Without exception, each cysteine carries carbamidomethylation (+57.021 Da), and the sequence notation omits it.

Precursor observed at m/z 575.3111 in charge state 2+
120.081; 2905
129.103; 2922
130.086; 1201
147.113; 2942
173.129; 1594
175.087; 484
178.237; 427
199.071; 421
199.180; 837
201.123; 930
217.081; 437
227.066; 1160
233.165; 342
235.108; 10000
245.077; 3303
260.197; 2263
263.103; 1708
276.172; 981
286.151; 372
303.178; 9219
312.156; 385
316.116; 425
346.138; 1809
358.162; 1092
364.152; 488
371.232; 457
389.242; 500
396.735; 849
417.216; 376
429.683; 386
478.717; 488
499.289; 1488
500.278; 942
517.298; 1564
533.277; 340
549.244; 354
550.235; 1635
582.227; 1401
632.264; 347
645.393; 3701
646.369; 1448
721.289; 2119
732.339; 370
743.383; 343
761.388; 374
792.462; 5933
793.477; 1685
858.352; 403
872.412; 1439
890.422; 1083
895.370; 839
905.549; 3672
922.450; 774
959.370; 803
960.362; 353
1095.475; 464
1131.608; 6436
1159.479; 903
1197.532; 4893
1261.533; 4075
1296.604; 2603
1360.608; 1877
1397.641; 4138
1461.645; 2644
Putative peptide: EDIFKQELK, firm, 99%
PTMs: none; Elemental formula: C52H84N12O17; Calculated monoisotopic mass: 1148.6077 Da; Mass error: -0.1 ppm; Share of listed intensity explained: 35%; Bond coverage: 7 of 8; Stretches of unproven order: E1-D2
Fragment annotation: imm. F at 120.081, y1-H2O+ at 129.103, y1-NH3+ at 130.086, y1+ at 147.113, a2+ at 217.081, b2-H2O+ at 227.066, b2+ at 245.077, y2+ at 260.197, b3+ at 358.162, y3-H2O+ at 371.232, y3+ at 389.242, y6++ at 396.735, y4-H2O+ at 499.289, y4+ at 517.298, y5+ at 645.393, b6+ at 761.388, y6+ at 792.462, b7-H2O+ at 872.412, b7+ at 890.422, y7+ at 905.549

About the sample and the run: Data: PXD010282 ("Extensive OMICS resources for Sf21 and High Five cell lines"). The study covers Spodoptera frugiperda and Trichoplusia ni. The peptides come from proteins digested with trypsin. The software merged each recognised isotope cluster into one peak at charge 1.